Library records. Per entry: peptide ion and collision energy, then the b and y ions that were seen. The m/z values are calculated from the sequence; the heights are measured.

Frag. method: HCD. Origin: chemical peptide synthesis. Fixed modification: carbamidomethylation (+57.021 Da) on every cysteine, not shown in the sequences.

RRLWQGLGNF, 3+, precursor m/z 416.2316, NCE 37
157.11 -- 0.04 b(2)²⁺
166.09 -- 1.00 y(1)
306.69 -- 0.07 b(4)²⁺
370.72 -- 0.26 b(5)²⁺
399.23 -- 0.94 b(6)²⁺
455.77 -- 0.13 b(7)²⁺
484.28 -- 0.26 b(8)²⁺
541.30 -- 0.20 b(9)²⁺
612.37 -- 0.05 b(4)
797.45 -- 0.08 b(6)

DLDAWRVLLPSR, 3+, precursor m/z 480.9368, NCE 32
175.12 -- 0.05 y(1)
180.11 -- 0.01 y(3)²⁺
229.12 -- 0.08 b(2)
236.65 -- 0.01 y(4)²⁺
262.15 -- 0.01 y(2)
344.15 -- 0.03 b(3)
359.20 -- 0.13 y(3)
379.19 -- 0.01 b(6)²⁺
415.18 -- 0.01 b(4)
420.77 -- 0.02 y(7)²⁺
472.29 -- 0.06 y(4)
513.81 -- 0.09 y(8)²⁺
549.33 -- 0.33 y(9)²⁺
585.37 -- 0.04 y(5)
606.85 -- 1.00 y(10)²⁺
663.39 -- 0.01 y(11)²⁺
684.44 -- 0.04 y(6)
757.36 -- 0.02 b(6)
856.43 -- 0.02 b(7)
969.52 -- 0.02 b(8)
1082.60 -- 0.01 b(9)

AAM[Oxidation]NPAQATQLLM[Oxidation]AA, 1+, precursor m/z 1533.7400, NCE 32
290.12 -- 0.30 b(3)
308.13 -- 0.23 y(3)
404.16 -- 0.79 b(4)
421.21 -- 0.21 y(4)
501.21 -- 0.36 b(5)
572.25 -- 0.53 b(6)
700.31 -- 0.87 b(7)
771.35 -- 1.00 b(8)
872.39 -- 0.35 b(9)
1000.45 -- 0.28 b(10)
1113.54 -- 0.39 b(11)
1226.62 -- 0.16 b(12)

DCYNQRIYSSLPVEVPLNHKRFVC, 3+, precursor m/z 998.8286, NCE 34
179.05 -- 0.67 y(1)
276.06 -- 0.15 b(2)
581.29 -- 0.09 y(4)
585.81 -- 0.43 y(9)²⁺
635.35 -- 0.08 y(10)²⁺
709.38 -- 0.10 y(5)
797.93 -- 0.18 y(13)²⁺
846.44 -- 0.15 y(6)
960.48 -- 0.20 y(7)
1073.57 -- 0.12 y(8)
1170.62 -- 1.00 y(9)
1287.54 -- 0.20 b(10)
1398.73 -- 0.15 y(11)
1400.63 -- 0.43 b(11)
1594.85 -- 0.18 y(13)
1725.79 -- 0.14 b(14)

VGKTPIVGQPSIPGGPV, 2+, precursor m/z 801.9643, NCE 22
157.10 -- 0.01 b(2)
215.14 -- 0.13 y(2)
272.16 -- 0.04 y(3)
285.19 -- 0.02 b(3)
329.18 -- 0.01 y(4)
386.24 -- 0.06 b(4)
426.23 -- 1.00 y(5)
489.29 -- 0.01 b(10)²⁺
539.32 -- 0.02 y(6)
589.35 -- 0.01 b(12)²⁺
596.38 -- 0.05 b(6)
626.35 -- 0.01 y(7)
637.88 -- 0.01 b(13)²⁺
666.39 -- 0.01 b(14)²⁺
694.90 -- 0.02 b(15)²⁺
695.45 -- 0.10 b(7)
723.40 -- 0.22 y(8)
723.92 -- 0.01 y(15)²⁺
743.42 -- 0.01 b(16)²⁺
752.47 -- 0.02 b(8)
851.46 -- 0.01 y(9)
880.53 -- 0.16 b(9)
908.48 -- 0.06 y(10)
977.58 -- 0.01 b(10)
1007.55 -- 0.02 y(11)
1064.61 -- 0.01 b(11)
1120.64 -- 0.01 y(12)
1177.69 -- 0.26 b(12)
1217.69 -- 0.02 y(13)
1274.75 -- 0.01 b(13)
1318.74 -- 0.01 y(14)
1331.77 -- 0.01 b(14)
1388.79 -- 0.03 b(15)

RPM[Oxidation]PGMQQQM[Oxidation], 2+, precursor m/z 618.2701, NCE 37
166.05 -- 1.00 y(1)
254.16 -- 0.33 b(2)
278.14 -- 0.25 b(5)²⁺
294.11 -- 0.19 y(2)
343.66 -- 0.09 b(6)²⁺
401.20 -- 0.50 b(3)
407.69 -- 0.09 b(7)²⁺
422.17 -- 0.03 y(3)
471.72 -- 0.08 b(8)²⁺
498.25 -- 0.01 b(4)
535.75 -- 0.04 b(9)²⁺
550.23 -- 0.01 y(4)
555.27 -- 0.35 b(5)
686.31 -- 0.97 b(6)
814.37 -- 0.71 b(7)
835.34 -- 0.05 y(7)
942.43 -- 0.43 b(8)
1070.49 -- 0.13 b(9)

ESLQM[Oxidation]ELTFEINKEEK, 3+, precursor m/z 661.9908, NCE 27
147.11 -- 0.10 y(1)
217.08 -- 0.07 b(2)
267.15 -- 0.01 y(4)²⁺
276.16 -- 0.12 y(2)
324.17 -- 0.02 y(5)²⁺
330.17 -- 0.01 b(3)
380.71 -- 0.04 y(6)²⁺
405.20 -- 0.02 y(3)
445.23 -- 0.04 y(7)²⁺
518.77 -- 0.13 y(8)²⁺
533.29 -- 0.03 y(4)
569.29 -- 0.25 y(9)²⁺
625.83 -- 0.20 y(10)²⁺
647.34 -- 0.10 y(5)
690.36 -- 0.44 y(11)²⁺
734.30 -- 0.02 b(6)
760.42 -- 0.10 y(6)
763.87 -- 1.00 y(12)²⁺
827.90 -- 0.48 y(13)²⁺
847.39 -- 0.01 b(7)
884.45 -- 0.23 y(14)²⁺
889.46 -- 0.10 y(7)
919.43 -- 0.02 b(15)²⁺
927.96 -- 0.07 y(15)²⁺
1036.53 -- 0.12 y(8)
1137.58 -- 0.11 y(9)
1250.66 -- 0.02 y(10)
1379.71 -- 0.02 y(11)

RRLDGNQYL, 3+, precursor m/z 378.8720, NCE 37
132.10 -- 0.30 y(1)
157.11 -- 0.10 b(2)²⁺
271.16 -- 1.00 b(4)²⁺
295.17 -- 0.04 y(2)
299.67 -- 0.20 b(5)²⁺
356.70 -- 0.78 b(6)²⁺
420.73 -- 0.17 b(7)²⁺
541.32 -- 0.04 b(4)
598.34 -- 0.10 b(5)
712.38 -- 0.17 b(6)

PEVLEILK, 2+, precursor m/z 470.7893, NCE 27
147.11 -- 0.33 y(1)
227.10 -- 0.86 b(2)
260.20 -- 0.20 y(2)
326.17 -- 0.29 b(3)
373.28 -- 0.13 y(3)
439.26 -- 0.09 b(4)
502.32 -- 0.13 y(4)
568.30 -- 0.26 b(5)
615.41 -- 0.36 y(5)
681.38 -- 0.24 b(6)
714.48 -- 1.00 y(6)
794.47 -- 0.04 b(7)
843.52 -- 0.70 y(7)